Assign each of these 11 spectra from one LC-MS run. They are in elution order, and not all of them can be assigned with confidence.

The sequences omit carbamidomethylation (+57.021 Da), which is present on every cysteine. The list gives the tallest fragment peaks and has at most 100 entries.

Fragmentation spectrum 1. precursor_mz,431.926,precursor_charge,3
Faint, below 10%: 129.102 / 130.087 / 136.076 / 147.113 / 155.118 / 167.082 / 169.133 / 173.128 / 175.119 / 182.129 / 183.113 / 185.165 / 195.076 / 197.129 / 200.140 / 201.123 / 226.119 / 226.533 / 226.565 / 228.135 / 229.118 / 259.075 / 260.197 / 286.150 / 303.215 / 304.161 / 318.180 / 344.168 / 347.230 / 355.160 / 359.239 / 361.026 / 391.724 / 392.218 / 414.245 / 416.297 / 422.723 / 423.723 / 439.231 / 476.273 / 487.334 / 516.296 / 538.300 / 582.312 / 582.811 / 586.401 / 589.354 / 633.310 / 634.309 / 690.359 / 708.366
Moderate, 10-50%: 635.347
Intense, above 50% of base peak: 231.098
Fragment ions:
129.10,y1-H2O
130.09,y1-NH3
136.08,Imm-Y
147.11,y1
200.14,y3-NH3²⁺
303.22,y2
416.30,y3
487.33,y4
516.30,b4-H2O
586.40,y5
690.36,b6-H2O
708.37,b6
Match: RYITSSVALRK
How sure: high, 90%
Alternative assignments: none in contention
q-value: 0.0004
Source protein: Flavoprotein (Ferpe_0432, H9UAM9)
Protein positions: 200-210

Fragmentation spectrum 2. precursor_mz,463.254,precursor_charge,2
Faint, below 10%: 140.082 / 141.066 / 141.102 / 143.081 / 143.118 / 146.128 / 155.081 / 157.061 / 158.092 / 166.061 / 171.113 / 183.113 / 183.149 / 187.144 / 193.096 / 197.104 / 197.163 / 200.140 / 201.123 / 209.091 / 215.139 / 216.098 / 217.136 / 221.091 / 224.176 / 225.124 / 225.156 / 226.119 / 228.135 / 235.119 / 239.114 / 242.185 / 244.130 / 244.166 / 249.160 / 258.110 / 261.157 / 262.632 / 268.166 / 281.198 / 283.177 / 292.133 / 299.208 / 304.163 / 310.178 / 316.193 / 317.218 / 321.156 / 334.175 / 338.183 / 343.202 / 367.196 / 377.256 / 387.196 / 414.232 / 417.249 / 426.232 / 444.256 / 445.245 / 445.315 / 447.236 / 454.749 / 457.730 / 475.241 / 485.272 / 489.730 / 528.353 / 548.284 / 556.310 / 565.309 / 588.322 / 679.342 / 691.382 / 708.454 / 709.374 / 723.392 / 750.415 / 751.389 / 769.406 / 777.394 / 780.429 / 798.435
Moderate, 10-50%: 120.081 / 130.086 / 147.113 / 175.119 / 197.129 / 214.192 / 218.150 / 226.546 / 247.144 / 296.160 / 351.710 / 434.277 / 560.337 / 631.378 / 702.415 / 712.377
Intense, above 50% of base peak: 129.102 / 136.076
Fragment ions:
120.08,Imm-F
136.08,Imm-Y
158.09,y1-NH3
175.12,y1
197.10,b2-NH3
321.16,y2-NH3
338.18,y2
367.20,b6-H2O²⁺
426.23,y6-NH3²⁺
475.24,b4
548.28,y4-NH3
565.31,y4
588.32,b5
712.38,y5
723.39,a6
751.39,b6
Match: GRFNIYR
How sure: very high, 98%
Alternative assignments: none in contention
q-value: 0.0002
Source protein: UDP-N-acetylmuramoyl-tripeptide--D-alanyl-D-alanine ligase (Ferpe_0510, H9UAV5)
Protein positions: 290-296

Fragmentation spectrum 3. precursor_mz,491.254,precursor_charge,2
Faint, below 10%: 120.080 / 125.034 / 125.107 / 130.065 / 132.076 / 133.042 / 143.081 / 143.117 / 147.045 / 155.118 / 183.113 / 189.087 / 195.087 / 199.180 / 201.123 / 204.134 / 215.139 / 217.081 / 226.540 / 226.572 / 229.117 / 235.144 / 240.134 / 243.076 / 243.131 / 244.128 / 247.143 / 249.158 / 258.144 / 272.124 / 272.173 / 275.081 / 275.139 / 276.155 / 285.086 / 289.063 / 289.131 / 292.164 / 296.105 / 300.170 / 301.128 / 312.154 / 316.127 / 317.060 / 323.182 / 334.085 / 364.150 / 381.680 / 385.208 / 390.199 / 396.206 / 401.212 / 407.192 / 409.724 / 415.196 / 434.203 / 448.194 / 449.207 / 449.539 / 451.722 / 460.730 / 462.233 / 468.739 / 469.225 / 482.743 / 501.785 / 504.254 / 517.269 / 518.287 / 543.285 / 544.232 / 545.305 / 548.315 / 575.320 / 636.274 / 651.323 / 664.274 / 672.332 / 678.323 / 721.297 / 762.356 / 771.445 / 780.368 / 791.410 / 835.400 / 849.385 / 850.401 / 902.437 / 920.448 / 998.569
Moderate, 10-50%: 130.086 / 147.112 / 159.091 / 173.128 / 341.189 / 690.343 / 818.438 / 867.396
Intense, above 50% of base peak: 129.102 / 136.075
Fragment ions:
129.10,y1-H2O
130.09,y1-NH3
136.08,Imm-Y
147.11,y1
159.09,Imm-W
258.14,y2-H2O
275.14,b2-NH3
276.16,y2
292.16,b2
401.21,y6-NH3²⁺
407.19,b3
409.72,y6²⁺
415.20,internal-DLW
462.23,y3
482.74,precursor-NH3²⁺
575.32,y4
672.33,y5-H2O
690.34,y5
818.44,y6
835.40,b6
Match: YKDLWEK
How sure: low, 50%
Alternative assignments: YKDIWEK (low, 50%)
Apparently also in the isolation window: NCYLELCKNEK [z=3] - b2 275.08, y3 390.20, y5 678.32, y6 791.41, y7 920.45

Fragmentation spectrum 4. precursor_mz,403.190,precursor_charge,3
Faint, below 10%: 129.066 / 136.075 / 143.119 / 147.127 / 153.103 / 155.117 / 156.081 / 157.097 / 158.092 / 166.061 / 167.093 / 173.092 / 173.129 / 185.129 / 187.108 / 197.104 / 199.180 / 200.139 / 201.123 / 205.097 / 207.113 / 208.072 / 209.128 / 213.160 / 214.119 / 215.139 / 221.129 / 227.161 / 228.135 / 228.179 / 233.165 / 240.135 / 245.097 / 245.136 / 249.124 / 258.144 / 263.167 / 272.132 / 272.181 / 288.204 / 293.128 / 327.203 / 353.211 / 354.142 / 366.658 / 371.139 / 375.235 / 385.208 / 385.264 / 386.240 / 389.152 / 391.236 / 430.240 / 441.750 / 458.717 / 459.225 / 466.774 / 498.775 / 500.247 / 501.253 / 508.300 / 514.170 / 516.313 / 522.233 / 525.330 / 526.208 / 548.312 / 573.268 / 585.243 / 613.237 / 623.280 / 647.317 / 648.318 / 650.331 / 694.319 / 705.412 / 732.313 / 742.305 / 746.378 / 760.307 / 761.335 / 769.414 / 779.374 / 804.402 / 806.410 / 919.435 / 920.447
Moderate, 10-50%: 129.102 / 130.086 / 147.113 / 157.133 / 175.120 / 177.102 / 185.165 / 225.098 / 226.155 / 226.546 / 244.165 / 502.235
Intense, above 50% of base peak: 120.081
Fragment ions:
120.08,Imm-F
129.10,y1-H2O
130.09,y1-NH3
147.11,y1
177.10,a2
197.10,internal-SH-CO
205.10,b2
225.10,internal-SH
226.16,y2-H2O
244.17,y2
354.14,internal-SHE
391.24,y3
458.72,y7²⁺
502.24,y8²⁺
514.17,internal-SHEC
526.21,internal-HECV
650.33,y5
779.37,y6
Match: GFSHECVFPK
How sure: very high, 99%
Alternative assignments: none in contention
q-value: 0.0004
Source protein: Alcohol dehydrogenase, class IV (Ferpe_1132, H9UCJ0)
Protein positions: 152-161

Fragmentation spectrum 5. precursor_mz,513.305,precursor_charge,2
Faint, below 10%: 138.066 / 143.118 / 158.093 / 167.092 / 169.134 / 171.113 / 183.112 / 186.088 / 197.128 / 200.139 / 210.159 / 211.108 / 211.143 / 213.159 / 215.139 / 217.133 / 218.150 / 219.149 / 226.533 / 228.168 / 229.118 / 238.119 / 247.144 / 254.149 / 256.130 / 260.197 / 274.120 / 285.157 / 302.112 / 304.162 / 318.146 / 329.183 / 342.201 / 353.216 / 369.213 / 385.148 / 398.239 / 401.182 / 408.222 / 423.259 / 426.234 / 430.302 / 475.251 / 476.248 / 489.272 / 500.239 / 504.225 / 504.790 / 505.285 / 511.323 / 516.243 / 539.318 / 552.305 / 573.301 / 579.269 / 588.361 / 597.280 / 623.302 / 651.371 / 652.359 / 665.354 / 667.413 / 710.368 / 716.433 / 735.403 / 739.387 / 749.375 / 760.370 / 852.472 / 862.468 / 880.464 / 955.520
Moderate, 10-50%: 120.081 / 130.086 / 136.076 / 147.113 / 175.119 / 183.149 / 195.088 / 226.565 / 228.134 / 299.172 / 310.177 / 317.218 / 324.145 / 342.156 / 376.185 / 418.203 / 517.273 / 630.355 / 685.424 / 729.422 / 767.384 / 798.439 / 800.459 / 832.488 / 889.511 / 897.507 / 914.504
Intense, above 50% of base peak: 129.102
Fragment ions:
120.08,Imm-F
129.10,y1-H2O
130.09,y1-NH3
136.08,Imm-Y
147.11,y1
210.16,b2-H2O
211.14,b2-NH3
228.17,b2
310.18,y2
342.20,internal-VEL
376.19,internal-FVE
423.26,y3
475.25,internal-VFVE
489.27,internal-FVEL
504.79,precursor-NH3²⁺
552.31,y4
651.37,y5
716.43,b6
798.44,y6
862.47,b7-NH3
897.51,y7
Match: KVFVELYK
How sure: very high, 99%
Alternative assignments: none in contention
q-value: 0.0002
Source protein: Valine--tRNA ligase (valS, H9UBI1)
Protein positions: 154-161
Apparently also in the isolation window: INAVIVGADR [z=2] - y1 175.12, b2 228.13, b3 299.17, b4 398.24, y4 418.20, b5 511.32, y5 517.27, y6 630.36, b7 667.41, y7 729.42, y8 800.46, y9 914.50

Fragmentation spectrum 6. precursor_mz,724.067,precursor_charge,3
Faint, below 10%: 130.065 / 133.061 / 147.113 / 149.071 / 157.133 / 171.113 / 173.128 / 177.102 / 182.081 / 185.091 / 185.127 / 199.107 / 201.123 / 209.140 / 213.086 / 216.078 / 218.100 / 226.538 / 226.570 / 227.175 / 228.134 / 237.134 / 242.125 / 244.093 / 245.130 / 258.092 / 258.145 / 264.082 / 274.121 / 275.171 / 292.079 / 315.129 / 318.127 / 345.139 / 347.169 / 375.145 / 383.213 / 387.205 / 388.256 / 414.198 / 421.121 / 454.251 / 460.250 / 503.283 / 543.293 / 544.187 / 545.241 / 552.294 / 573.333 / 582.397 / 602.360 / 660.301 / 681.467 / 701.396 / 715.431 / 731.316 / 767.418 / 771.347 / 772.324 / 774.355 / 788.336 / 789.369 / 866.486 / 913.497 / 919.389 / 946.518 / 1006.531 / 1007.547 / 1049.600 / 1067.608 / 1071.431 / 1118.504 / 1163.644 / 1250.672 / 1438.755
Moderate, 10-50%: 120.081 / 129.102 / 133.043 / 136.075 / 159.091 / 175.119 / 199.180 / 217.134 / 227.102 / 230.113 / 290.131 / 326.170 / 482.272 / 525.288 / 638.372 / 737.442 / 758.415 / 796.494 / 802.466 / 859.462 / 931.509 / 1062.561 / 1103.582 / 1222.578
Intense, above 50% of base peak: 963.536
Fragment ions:
120.08,Imm-F
175.12,y1
347.17,y3
460.25,y4
482.27,b10-NH3²⁺
543.29,y11-H2O²⁺
552.29,y11²⁺
573.33,y5
582.40,b6
681.47,b7
701.40,y7
758.42,y8
796.49,b8
859.46,y9
1006.53,y10
1049.60,b11-H2O
1067.61,b11
1103.58,y11
Match: KVGIIAVDPSSPFTGGALLGDR
How sure: very high, 99%
Alternative assignments: none in contention
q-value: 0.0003
Source protein: LAO/AO transport system ATPase (Ferpe_1614, H9UDT0)
Protein positions: 91-112
Apparently also in the isolation window: LLCMESLVDLQK [z=2] - y1 147.11, b2 227.18, y2 275.17, b3 387.21, y3 388.26, y4 503.28, y6 715.43, y7 802.47, y8 931.51, y10 1222.58

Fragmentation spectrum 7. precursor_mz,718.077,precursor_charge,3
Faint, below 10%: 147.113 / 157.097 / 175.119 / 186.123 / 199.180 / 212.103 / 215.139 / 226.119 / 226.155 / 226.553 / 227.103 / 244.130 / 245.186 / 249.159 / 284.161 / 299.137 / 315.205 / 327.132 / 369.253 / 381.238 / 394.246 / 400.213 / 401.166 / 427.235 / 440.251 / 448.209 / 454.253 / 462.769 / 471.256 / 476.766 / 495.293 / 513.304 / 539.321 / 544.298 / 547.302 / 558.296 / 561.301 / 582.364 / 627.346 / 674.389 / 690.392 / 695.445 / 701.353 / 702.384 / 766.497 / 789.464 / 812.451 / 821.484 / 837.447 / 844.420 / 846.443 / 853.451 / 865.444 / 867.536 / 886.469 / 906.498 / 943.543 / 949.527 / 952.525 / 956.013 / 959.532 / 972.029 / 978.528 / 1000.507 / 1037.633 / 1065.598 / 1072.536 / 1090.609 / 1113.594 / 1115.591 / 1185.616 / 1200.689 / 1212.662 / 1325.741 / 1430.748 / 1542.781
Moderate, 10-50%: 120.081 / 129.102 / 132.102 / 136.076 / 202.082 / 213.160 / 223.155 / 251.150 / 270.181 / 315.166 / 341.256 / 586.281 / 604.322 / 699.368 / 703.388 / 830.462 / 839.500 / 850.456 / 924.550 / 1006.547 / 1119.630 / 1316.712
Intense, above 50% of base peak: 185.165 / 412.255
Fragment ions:
129.10,y1-H2O
136.08,Imm-Y
147.11,y1
223.16,a2
251.15,b2
315.21,y3
394.25,y4-H2O
412.26,y4
440.25,internal-PKDV
476.77,b8²⁺
539.32,internal-PKDVV
558.30,b9²⁺
582.36,y6
690.39,b6
695.45,y7
702.38,internal-PKDVVY
789.46,b7
830.46,y16-NH3²⁺
867.54,y9
924.55,y10
952.53,b8
959.53,b18-NH3²⁺
1037.63,y11
1115.59,b9
1200.69,y12
Match: HIPKDVVYYIGTALGIPPAK
How sure: very high, 99%
Alternative assignments: none in contention
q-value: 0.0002
Source protein: NADH-quinone oxidoreductase, E subunit (Ferpe_0860, H9UBT1)
Protein positions: 36-55

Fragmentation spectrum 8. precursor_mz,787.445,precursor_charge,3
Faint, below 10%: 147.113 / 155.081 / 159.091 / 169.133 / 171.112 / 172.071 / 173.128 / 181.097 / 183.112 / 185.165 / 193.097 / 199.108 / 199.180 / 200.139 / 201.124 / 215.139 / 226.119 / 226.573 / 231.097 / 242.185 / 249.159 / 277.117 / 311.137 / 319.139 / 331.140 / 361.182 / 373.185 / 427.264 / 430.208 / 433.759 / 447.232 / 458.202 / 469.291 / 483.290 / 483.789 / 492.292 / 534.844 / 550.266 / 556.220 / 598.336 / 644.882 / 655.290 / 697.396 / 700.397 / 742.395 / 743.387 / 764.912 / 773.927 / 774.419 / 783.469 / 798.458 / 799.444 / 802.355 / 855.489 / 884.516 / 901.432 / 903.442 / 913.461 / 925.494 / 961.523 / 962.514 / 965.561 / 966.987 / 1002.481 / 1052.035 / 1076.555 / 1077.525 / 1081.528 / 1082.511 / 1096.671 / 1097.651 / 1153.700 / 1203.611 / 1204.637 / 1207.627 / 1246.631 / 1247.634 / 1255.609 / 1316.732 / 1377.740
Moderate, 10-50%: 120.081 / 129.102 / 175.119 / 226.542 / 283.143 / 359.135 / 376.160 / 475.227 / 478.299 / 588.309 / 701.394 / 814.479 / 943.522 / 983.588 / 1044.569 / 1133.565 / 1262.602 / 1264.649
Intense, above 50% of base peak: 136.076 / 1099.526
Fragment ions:
136.08,Imm-Y
171.11,internal-LG
173.13,internal-TV-CO
175.12,y1
181.10,y3²⁺
183.11,internal-TV-H2O
200.14,internal-AK
201.12,internal-TV
231.10,internal-TE
242.19,b2
361.18,y3
427.26,b5
433.76,b9-H2O²⁺
458.20,y4-NH3
475.23,y4
483.29,b10-H2O²⁺
483.79,b10-NH3²⁺
492.29,b10²⁺
588.31,y5
700.40,b14-H2O²⁺
701.39,y6
764.91,b15-H2O²⁺
773.93,b15²⁺
783.47,b8
814.48,y7
884.52,b9
925.49,y8-H2O
943.52,y8
965.56,b10-H2O
983.59,b10
1044.57,y9
1096.67,b11
1153.70,b12
1207.63,y10
1246.63,y11-H2O
1247.63,y11-NH3
1264.65,y11
1377.74,y12
Match: KLGGAKLDTVIGYTEILLNGER
How sure: very high, 99%
Alternative assignments: none in contention
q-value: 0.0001
Source protein: 5'-nucleotidase/2',3'-cyclic phosphodiesterase-like hydrolase (Ferpe_0915, H9UBY3)
Protein positions: 313-334
Apparently also in the isolation window: GNFGVPTVFVSM[+15.9949]M[+15.9949]R [z=2] - b2 172.07, b3 319.14, b4 376.16, y4 556.22, y5 655.29, y6 802.36, y7 901.43, y8 1002.48, y9 1099.53, y11 1255.61

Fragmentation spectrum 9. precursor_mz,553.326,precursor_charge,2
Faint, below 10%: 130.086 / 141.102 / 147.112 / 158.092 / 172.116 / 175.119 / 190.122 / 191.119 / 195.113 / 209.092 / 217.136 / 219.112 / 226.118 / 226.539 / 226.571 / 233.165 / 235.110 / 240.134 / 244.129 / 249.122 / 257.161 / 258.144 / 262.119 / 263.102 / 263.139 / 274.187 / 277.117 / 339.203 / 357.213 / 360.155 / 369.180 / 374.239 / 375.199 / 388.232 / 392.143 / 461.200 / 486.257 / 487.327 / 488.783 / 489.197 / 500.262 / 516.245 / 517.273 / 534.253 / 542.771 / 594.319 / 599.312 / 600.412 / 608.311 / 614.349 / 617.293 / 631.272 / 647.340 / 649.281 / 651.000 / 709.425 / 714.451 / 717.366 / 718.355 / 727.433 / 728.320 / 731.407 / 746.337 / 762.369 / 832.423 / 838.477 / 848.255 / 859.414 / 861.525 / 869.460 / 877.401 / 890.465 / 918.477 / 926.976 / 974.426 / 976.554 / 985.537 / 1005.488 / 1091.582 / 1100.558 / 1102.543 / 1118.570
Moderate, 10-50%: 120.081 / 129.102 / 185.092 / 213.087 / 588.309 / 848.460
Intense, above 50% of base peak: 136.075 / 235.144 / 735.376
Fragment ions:
120.08,Imm-F
129.10,y1-H2O
130.09,y1-NH3
147.11,y1
217.14,a2
357.21,y4-NH3
374.24,y4
487.33,y5
600.41,y6
714.45,y7
861.53,y8
Match: MLFNILGGIK
How sure: high, 90%
Alternative assignments: none in contention
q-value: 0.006
Source protein: Adenylate kinase (adk, H9UD76)
Protein positions: 207-216

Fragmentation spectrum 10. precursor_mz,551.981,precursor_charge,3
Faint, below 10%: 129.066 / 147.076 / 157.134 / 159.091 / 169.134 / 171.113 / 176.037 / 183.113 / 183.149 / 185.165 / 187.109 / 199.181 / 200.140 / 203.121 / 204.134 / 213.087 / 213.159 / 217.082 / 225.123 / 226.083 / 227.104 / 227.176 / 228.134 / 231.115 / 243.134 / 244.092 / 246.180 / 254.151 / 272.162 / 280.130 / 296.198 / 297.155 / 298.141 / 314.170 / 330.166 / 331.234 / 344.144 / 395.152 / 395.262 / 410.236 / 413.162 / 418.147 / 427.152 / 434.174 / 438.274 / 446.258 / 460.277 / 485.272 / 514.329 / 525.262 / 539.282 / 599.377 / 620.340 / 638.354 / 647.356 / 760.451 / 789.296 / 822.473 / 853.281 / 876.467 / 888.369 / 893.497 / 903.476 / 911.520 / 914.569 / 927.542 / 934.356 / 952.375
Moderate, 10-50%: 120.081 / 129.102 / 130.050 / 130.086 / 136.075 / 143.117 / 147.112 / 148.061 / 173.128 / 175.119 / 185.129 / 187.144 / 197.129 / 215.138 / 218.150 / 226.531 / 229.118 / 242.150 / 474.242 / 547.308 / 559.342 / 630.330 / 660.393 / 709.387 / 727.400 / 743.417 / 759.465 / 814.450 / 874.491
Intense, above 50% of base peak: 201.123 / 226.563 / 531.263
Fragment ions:
175.12,y1
215.14,a2
225.12,b2-H2O
228.13,internal-LGG
243.13,b2
272.16,a3
474.24,y5
525.26,b6-H2O
531.26,y6
630.33,y7
638.35,b7-H2O
709.39,b8-H2O
727.40,b8
743.42,y8
814.45,y9
822.47,b9-H2O
911.52,b10
927.54,y10
Match: ELGGVSIAIALVGGANGR
How sure: high, 90%
Alternative assignments: none in contention
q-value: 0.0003
Source protein: 1-phosphofructokinase (Ferpe_1774, H9UE84)
Protein positions: 48-65

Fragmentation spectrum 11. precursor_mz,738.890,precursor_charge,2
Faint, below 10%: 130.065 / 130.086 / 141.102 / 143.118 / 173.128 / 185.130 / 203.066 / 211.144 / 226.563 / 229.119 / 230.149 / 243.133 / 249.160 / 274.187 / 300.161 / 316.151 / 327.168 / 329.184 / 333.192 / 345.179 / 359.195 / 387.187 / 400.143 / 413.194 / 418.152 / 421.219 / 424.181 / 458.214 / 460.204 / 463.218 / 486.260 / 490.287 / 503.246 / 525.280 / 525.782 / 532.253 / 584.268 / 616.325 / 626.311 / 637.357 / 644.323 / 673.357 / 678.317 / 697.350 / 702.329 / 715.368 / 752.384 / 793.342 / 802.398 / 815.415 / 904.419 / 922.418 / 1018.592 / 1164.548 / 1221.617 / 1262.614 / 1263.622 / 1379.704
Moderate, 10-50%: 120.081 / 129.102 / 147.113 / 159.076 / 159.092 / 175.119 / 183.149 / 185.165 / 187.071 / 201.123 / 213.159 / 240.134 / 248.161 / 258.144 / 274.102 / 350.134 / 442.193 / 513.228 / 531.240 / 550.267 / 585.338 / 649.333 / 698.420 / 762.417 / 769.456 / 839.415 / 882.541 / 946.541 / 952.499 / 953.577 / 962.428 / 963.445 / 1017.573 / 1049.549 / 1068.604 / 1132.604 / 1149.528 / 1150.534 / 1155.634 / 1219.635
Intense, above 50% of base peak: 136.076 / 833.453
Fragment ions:
175.12,y1
230.15,a3
240.13,b3-H2O
258.14,b3
274.10,internal-SDA
274.19,y2
316.15,internal-ISD
327.17,b4-H2O
345.18,b4
387.19,internal-ISDA
421.22,y3
442.19,b5-H2O
460.20,b5
503.25,a6
513.23,b6-H2O
531.24,b6
532.25,y4-H2O
550.27,y4
585.34,y5-CH4SO
626.31,b7-H2O
644.32,b7
649.33,y5
697.35,b8-H2O
698.42,y6-CH4SO
715.37,b8
762.42,y6
769.46,y7-CH4SO
833.45,y7
882.54,y8-CH4SO
946.54,y8
953.58,y9-CH4SO
1017.57,y9
1068.60,y10-CH4SO
1132.60,y10
1155.63,y11-CH4SO
1219.64,y11
Match: SGISDALAIVEM[+15.9949]VR
How sure: very high, 99%
Alternative assignments: none in contention
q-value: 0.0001
Source protein: Dipeptide epimerase (Ferpe_2005, H9UEW0)
Protein positions: 269-282
Apparently also in the isolation window: DAYLDEKSLEPLSDFLETK [z=3] - y1 147.11, b2 187.07, y2 248.16, b3 350.13, b4 463.22, y4 490.29, y5 637.36, y6 752.38, y7 839.42, b8 922.42, y8 952.50, y9 1049.55, b10 1164.55

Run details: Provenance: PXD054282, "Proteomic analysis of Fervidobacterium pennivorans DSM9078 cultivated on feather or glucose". The biological material was derived from Fervidobacterium pennivorans DSM 9078. Proteins were extracted by bead-beating, briefly run into SDS-PAGE as a single band, alkylated and digested with trypsin. Peptides were analysed on an Orbitrap Exploris 480 in data-dependent mode and quantified by spectral counting. Proteolytic enzyme: trypsin. The experiment used Orbitrap Exploris 480 as its mass spectrometer.